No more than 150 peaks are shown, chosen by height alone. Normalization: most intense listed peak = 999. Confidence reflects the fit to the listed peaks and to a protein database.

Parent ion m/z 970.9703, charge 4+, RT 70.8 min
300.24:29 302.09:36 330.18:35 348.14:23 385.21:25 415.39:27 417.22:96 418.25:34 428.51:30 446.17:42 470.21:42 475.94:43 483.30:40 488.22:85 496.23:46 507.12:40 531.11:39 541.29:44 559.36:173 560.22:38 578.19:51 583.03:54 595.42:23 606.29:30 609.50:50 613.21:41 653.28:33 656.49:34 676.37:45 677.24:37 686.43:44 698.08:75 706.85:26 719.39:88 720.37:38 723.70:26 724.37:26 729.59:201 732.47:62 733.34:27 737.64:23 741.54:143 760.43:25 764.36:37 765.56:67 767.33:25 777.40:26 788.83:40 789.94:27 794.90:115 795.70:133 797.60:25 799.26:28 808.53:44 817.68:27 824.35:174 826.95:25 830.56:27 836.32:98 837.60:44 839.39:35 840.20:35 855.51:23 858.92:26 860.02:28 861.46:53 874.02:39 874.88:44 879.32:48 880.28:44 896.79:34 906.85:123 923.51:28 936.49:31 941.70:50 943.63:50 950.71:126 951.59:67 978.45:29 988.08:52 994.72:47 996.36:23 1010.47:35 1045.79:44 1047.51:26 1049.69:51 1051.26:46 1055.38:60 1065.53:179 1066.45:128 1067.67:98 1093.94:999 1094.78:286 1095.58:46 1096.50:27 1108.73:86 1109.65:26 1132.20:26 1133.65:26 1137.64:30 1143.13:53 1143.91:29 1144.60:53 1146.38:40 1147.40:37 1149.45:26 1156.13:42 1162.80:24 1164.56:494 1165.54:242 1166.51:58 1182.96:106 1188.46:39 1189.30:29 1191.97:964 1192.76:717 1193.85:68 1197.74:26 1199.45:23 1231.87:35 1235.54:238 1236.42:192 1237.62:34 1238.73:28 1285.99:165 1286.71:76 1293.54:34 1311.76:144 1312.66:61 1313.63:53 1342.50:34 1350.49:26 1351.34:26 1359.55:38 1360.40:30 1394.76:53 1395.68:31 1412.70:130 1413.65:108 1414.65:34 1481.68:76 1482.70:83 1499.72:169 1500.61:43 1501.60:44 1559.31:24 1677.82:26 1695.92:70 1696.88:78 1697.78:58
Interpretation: GMLDAAC[+57.0215]C[+57.0215]GEVFTSPVPDQVMAATHAVDGGAGVLHIVK (firm)
Mods: carbamidomethylation on C7 and carbamidomethylation on C8
Chemical formula: C166H266N46O53S4
Monoisotopic mass: 3879.8416 Da
Error: +2.7 ppm
Matched intensity: 50%
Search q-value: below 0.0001
Observed mass: 3879.852 Da
Order not shown by the fragments: G1-D4, C8-G9, P15-V16, P17-D28, G29-A31, G32-V33, L34-K38
Fragment annotation: 417.22 b4, 418.25 b4 isotope, 488.22 b5, 559.36 b6, 560.22 b6 isotope, 609.50 y5, 719.39 b7, 720.37 b7 isotope, 729.59 y22^3, 765.56 y7, 794.90 y24^3, 906.85 y27^3, 936.49 b9, 950.71 y10, 951.59 y10 isotope, 1047.51 b10-18, 1065.53 b10, 1066.45 b10 isotope, 1093.94 y22^2, 1164.56 b11, 1165.54 b11 isotope, 1182.96 y24-18^2, 1191.97 y24^2, 1235.54 y25^2, 1285.99 y26^2, 1311.76 b12, 1312.66 b12 isotope, 1412.70 b13, 1413.65 b13 isotope, 1481.68 b14-18, 1482.70 b14-17, 1499.72 b14, 1500.61 b14 isotope, 1677.82 b16-18, 1695.92 b16, 1696.88 b16 isotope

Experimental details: Biological source: Cutibacterium granulosum DSM 20700. Protease used: trypsin. The peptide ions were fragmented by CID; the mass spectrometer was Orbitrap Fusion Lumos. Expect fragment mass errors of up to 0.5 m/z.